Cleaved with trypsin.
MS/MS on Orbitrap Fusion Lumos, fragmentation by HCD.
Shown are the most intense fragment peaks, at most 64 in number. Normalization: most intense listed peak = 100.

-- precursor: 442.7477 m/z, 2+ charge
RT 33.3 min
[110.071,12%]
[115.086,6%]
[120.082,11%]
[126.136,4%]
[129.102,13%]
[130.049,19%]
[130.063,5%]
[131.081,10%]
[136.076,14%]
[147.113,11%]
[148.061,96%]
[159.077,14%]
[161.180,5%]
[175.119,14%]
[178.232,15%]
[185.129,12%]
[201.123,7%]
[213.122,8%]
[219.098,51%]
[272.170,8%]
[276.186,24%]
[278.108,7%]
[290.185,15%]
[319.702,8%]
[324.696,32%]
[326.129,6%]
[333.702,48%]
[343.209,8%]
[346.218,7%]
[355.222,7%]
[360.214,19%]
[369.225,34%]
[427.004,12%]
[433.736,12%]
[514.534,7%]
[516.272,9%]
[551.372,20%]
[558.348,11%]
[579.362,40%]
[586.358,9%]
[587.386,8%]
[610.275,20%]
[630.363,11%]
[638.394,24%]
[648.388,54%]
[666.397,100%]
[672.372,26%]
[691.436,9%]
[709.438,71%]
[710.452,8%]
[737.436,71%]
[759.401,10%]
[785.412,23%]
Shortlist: {"[Delta:H(2)C(2)]-VSRPLSAE": "80%", "other": "20%"}
Assignments:
mz,ion
666.397,b6
148.061,y1
737.436,b7
709.438,a7
648.388,b6-H2O
219.098,y2
333.702,b6++
579.362,b5
369.225,b3
324.696,b6-H2O++
672.372,y6
551.372,a5
130.049,y1-H2O
360.214,b7-H2O++
290.185,b5++
159.077,internal SA
185.129,a2
433.736,parent-H2O++
759.401,y7
131.081,internal SA-CO
516.272,y5
213.122,b2
201.123,internal LS